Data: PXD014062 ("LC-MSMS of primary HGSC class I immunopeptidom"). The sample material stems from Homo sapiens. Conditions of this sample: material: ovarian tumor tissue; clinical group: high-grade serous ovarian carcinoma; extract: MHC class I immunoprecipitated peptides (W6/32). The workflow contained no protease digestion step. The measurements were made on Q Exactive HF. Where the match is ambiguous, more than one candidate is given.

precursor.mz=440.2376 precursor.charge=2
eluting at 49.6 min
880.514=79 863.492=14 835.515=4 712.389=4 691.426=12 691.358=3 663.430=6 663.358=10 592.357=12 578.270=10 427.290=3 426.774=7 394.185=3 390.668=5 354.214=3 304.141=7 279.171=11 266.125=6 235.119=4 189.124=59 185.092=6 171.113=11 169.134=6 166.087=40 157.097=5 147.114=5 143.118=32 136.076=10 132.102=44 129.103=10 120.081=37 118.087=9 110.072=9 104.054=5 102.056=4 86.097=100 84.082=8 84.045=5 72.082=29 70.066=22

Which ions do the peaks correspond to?
mz,ion
132.102,y1 +L
189.124,y2 +G
185.092,b2 +SP
578.270,b6
691.358,b7 +L
171.113,y2-H2O
304.141,b3-H2O
157.097,a2
663.358,a7
235.119,int. PH
266.125,int. HQ
394.185,int. HQAG
70.066,imm. P
84.045,imm. Q-NH3
86.097,imm. L/I
110.072,imm. H

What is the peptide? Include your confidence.
1. SPHQAGLGL (confidence 0.98)

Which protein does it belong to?
Protein transport protein Sec16B (SEC16B, Q96JE7), residues 948 to 956.

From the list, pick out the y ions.
y1 and y2.